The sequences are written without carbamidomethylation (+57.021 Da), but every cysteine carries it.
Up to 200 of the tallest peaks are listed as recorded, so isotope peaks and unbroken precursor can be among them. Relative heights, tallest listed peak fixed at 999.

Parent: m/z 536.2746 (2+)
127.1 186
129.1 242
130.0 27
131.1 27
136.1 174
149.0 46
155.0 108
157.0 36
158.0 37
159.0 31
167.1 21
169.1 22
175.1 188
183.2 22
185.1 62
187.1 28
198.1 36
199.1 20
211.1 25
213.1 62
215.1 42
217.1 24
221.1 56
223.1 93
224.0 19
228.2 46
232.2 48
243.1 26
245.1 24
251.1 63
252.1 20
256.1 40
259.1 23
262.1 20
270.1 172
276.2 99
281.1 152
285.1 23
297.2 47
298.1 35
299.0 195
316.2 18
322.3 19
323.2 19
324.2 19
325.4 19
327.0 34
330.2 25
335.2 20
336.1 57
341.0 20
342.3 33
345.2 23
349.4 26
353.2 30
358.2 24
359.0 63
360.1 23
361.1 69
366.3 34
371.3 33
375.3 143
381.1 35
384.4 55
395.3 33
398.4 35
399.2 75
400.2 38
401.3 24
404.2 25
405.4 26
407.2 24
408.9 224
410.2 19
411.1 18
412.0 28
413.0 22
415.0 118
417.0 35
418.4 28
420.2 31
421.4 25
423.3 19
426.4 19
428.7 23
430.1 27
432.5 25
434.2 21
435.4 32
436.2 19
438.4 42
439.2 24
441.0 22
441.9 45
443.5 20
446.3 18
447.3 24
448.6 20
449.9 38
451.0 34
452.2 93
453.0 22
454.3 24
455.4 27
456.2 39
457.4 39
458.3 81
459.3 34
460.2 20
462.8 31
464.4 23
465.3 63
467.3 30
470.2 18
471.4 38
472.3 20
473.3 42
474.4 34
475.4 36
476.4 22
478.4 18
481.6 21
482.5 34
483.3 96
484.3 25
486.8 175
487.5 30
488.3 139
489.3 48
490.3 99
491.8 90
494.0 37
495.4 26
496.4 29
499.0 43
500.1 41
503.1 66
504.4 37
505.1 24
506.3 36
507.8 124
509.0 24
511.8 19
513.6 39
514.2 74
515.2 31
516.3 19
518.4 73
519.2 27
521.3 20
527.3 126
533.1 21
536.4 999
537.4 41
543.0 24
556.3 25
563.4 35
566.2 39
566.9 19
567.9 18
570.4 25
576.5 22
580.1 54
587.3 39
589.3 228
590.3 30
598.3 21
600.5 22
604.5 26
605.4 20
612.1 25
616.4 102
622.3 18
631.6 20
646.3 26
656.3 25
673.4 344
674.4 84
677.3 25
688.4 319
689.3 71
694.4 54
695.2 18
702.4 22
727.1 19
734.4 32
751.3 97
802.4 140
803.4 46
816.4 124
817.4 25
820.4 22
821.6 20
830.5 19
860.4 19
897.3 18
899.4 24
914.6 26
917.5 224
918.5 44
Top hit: GPDEGQIVTR
Probability: 99%
Formula: C44H74N14O17 | Theoretical neutral mass: 1070.5356 Da | Precursor error: -0.9 ppm | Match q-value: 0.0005 | Protein: Lipoprotein (N4G62_17305, A0ABU5LV32) | Position in protein: 93-102 | Observed mass: 1070.535 Da | Order not fixed by the main ion series: none
Peak assignments: 175.1 [y1], 276.2 [y2], 375.3 [y3], 488.3 [y4], 616.4 [y5], 673.4 [y6], 802.4 [y7], 917.5 [y8], 507.8 [y9++], 155.0 [b2], 270.1 [b3], 399.2 [b4], 456.2 [b5], 897.3 [b9], 259.1 [y2-NH3], 358.2 [y3-NH3], 656.3 [y6-NH3], 899.4 [y8-H2O], 381.1 [b4-H2O], 566.2 [b6-H2O], 127.1 [a2], 527.3 [precursor-H2O++], 489.3 [y4 isotope], 674.4 [y6 isotope], 803.4 [y7 isotope], 918.5 [y8 isotope]

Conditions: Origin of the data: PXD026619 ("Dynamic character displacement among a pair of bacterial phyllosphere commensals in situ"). Species in the dataset: Rhizobium sp. Leaf68 and Sphingomonas sp. Leaf257. Proteins were cut into peptides with trypsin. The peptide ions were fragmented by HCD; the mass spectrometer was Orbitrap Fusion. MS2 resolution: low (0.5 m/z tolerance).